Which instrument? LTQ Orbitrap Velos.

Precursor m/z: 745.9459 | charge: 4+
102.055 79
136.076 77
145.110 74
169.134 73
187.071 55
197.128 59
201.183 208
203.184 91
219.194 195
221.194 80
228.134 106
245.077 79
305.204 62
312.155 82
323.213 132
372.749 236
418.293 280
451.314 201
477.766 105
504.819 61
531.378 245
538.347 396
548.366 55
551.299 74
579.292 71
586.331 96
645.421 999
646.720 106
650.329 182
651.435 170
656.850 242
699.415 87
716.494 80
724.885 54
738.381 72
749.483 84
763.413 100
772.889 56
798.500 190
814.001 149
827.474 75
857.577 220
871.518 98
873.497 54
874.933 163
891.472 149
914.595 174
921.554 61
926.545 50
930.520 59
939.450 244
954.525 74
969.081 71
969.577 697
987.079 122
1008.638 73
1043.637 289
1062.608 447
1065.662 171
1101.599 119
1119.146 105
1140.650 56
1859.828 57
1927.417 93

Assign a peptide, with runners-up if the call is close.
[+304.2054]-IINVIGEPVDEK[+304.2054]GPIFLSK[+304.2054], probability 99%

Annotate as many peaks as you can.
645.421	b3
969.577	y12²⁺
1062.608	y14²⁺
538.347	y2
1043.637	b7
418.293	b1
531.378	b2
857.577	b5
451.314	y1
798.500	y4
914.595	b6
1065.662	y7
651.435	y3
814.001	y9²⁺
987.079	b13²⁺
228.134	int(IN)
646.720	y12³⁺
1119.146	y15²⁺
871.518	y10²⁺
749.483	y8²⁺
312.155	int(PVD)
245.077	int(DE)
102.055	immonium E
1008.638	y6
169.134	int(PV-CO)
504.819	y6²⁺
930.520	int(PVDEK[+304.2054]G)
197.128	int(PV)
187.071	int(GE)
873.497	int(PVDEK[+304.2054])